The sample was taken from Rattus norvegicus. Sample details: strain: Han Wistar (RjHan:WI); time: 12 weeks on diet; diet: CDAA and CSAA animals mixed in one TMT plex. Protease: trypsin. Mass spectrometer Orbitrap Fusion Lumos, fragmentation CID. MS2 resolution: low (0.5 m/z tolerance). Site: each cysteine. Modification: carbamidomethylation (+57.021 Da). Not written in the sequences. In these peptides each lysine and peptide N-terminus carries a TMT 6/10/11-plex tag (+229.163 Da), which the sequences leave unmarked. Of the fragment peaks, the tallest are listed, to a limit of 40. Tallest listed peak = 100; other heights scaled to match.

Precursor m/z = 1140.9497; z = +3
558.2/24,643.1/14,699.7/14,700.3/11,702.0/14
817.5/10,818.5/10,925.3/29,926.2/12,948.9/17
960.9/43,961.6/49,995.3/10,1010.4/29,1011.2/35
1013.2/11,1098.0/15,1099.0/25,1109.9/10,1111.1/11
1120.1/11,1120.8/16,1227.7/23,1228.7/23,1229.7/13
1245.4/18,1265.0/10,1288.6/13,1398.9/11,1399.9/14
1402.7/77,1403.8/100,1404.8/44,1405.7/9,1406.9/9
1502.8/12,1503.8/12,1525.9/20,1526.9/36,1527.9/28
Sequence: GCVQQLQAIGLQPLLAVPTEEEPDSAAK
How sure: 0.60
Assigned peaks: 643.1 b10²⁺, 702.0 y11²⁺, 817.5 y6, 925.3 b15²⁺, 948.9 y16²⁺, 960.9 b16²⁺, 1010.4 b17²⁺, 1098.0 y19²⁺, 1227.7 b9, 1288.6 y10-NH3, 1399.9 b24-H2O²⁺, 1402.7 y11, 1525.9 b12